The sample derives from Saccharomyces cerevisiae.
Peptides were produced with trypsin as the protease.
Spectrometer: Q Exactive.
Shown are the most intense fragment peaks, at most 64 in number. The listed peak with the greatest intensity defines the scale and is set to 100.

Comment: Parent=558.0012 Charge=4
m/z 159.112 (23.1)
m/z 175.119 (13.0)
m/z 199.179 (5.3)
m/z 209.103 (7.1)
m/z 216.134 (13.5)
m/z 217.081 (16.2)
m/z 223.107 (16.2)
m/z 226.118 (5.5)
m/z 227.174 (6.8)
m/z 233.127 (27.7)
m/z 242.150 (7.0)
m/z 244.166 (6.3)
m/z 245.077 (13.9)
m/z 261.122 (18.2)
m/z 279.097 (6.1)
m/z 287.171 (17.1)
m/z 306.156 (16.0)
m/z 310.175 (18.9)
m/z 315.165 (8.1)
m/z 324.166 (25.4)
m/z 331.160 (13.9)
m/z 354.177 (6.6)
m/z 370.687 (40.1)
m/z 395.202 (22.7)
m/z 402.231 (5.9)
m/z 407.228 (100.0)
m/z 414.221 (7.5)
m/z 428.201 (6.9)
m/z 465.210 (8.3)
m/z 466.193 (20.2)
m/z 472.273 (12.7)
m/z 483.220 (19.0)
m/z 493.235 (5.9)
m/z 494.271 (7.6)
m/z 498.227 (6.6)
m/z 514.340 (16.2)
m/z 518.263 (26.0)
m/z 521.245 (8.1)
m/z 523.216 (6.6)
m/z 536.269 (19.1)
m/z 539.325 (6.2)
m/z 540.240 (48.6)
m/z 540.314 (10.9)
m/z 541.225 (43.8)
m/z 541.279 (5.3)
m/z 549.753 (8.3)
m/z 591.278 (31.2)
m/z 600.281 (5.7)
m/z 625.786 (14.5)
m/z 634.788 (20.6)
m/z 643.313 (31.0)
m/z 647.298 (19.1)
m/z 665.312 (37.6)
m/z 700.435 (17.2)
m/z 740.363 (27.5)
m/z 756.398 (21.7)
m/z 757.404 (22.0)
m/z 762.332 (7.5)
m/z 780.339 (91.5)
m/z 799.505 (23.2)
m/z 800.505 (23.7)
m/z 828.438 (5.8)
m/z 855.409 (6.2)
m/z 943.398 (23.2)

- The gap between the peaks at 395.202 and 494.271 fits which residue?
  That is a gap of 99.069, so it matches valine (V) (residue mass 99.068).

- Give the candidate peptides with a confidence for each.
  SVHAVHSHADGTSYDEEPYK
How sure: 99%

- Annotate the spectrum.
  y2 (310.175), y3 (407.228), y4 (536.269), y5 (665.312), y6 (780.339), y7 (943.398), b3 (324.166), b4 (395.202), b5 (494.271), b10++ (521.245), b11++ (549.753), b12++ (600.281), y4-H2O (518.263), y5-H2O (647.298), y6-H2O (762.332), b3-H2O (306.156), b12-H2O++ (591.278), b13-H2O++ (634.788), a2 (159.112), int(HA) (209.103), int(DE-CO) (217.081), int(PY-CO) (233.127), int(DE) (245.077), int(PY) (261.122), int(YD) (279.097)

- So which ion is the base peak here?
  m/z 407.228 is labelled y3, which refers to the last 3 residues (PYK), charge 1+.

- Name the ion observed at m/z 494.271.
  Identity of m/z 494.271: b5 - the first 5 residues (SVHAV), charge 1+.

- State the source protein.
  Dolichyl-diphosphooligosaccharide--protein glycosyltransferase subunit WBP1 (WBP1, P33767), residues 266 to 285.